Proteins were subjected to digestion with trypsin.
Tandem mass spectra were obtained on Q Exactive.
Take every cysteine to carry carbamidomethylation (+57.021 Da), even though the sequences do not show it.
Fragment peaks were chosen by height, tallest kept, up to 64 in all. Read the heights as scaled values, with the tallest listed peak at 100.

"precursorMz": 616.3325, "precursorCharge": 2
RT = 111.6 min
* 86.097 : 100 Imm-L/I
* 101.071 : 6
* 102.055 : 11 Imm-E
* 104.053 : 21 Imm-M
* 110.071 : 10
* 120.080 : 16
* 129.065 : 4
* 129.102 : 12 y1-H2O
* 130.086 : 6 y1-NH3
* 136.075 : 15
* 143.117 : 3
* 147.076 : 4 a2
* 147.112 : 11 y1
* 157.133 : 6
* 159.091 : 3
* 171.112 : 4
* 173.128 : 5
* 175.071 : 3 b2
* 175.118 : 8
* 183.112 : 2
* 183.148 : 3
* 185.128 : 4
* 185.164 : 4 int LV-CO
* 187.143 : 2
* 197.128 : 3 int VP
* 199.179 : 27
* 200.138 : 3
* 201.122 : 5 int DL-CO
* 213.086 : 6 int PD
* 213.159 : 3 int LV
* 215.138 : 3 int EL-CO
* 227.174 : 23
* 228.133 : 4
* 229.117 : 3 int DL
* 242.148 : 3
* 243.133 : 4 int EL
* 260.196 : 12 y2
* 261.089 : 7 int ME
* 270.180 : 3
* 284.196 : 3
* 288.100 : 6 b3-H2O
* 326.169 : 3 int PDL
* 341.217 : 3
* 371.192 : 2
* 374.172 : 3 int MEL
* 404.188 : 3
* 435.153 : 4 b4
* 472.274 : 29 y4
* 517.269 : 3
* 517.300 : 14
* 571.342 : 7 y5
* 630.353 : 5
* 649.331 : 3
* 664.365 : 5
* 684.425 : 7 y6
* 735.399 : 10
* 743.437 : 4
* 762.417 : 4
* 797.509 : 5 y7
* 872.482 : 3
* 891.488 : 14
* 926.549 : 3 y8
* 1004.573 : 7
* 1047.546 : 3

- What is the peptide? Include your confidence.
  SSMELLVPDLK
Conf.: very strong
Likely interfering peptide: ILIGVAFPTATK (2+, m/z 615.88): b2 (227.17), y6 (664.37), y7 (735.40), y9 (891.49), y10 (1004.57)